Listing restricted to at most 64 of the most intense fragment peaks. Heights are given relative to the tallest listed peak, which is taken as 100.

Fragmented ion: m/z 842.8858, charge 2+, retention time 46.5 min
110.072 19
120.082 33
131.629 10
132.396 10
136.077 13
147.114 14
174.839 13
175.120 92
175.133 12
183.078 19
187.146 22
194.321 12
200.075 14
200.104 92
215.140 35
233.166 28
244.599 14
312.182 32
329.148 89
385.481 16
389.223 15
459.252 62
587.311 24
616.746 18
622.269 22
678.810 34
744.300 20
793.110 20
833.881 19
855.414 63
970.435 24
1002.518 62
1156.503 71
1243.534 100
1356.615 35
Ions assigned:
ion	m/z
y1 +R	175.120
y2 +H	312.182
y3 +F	459.252
y4 +Q	587.311
y6 +MH	855.414
y7 +D	970.435
y9 +GE	1156.503
y10 +S	1243.534
y10(2+)	622.269
y11 +L	1356.615
y11(2+)	678.810
b2 +AQ	200.104
b3 +E	329.148
b2-17	183.078
parent-18(2+)	833.881
Imm-H	110.072
Imm-F	120.082
Top candidate: AQELSGEDMHQFHR
ID confidence: 99%
Lower-ranked matches: none
Formula: C70H105N23O24S
Monoisotopic mass: 1683.7424 Da
Intensity explained: 70%
Bond coverage: 10 of 13
Protein's organism: Homo sapiens
Order not fixed by the main ion series: A1-Q2, G6-E7, M9-H10

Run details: The sample is from Homo sapiens. The fragments were produced by HCD.